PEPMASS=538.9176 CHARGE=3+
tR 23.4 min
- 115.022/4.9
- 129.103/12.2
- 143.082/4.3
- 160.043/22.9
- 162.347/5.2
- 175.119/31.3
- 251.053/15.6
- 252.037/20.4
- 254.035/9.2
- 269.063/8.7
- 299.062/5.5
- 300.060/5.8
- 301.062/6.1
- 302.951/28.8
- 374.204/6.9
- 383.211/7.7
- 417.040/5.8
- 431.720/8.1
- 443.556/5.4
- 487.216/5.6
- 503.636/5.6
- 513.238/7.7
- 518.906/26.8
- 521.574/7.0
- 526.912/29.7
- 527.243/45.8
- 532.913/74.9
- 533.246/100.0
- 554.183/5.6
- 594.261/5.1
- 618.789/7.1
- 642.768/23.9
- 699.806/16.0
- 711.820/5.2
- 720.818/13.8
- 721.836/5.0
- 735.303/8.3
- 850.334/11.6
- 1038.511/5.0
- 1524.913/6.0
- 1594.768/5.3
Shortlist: {"GGGDRYEDRYDRR": "probable, 90%"}
PTMs: none | Formula: C65H99N25O24 | Explained intensity: 46% | From protein: Eukaryotic translation initiation factor 4B (EIF4B, P23588) | Residues: 293-305 | Precursor neutral mass: 1613.731 Da | Order not fixed by the main ion series: G1-E7, R9-D11
Labelled peaks: 175.119 [y1]; 374.204 [y5-H2O^2]; 383.211 [y5^2]; 431.720 [y6-H2O^2]; 532.913 [p-H2O^3]; 533.246 [p-NH3^3]; 642.768 [b11^2]; 711.820 [b12-H2O^2]; 720.818 [b12^2]; 735.303 [b7]; 850.334 [b8]

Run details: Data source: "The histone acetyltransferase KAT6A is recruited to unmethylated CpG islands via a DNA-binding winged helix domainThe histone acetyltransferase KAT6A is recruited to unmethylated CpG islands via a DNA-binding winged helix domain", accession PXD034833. The sample comes from Homo sapiens. Conditions of this sample: strain: HEK293; material: cells; extract: FLAG immunoprecipitation. Proteins were proteolysed with trypsin. The instrument was Q Exactive HF, and the fragmentation method was HCD.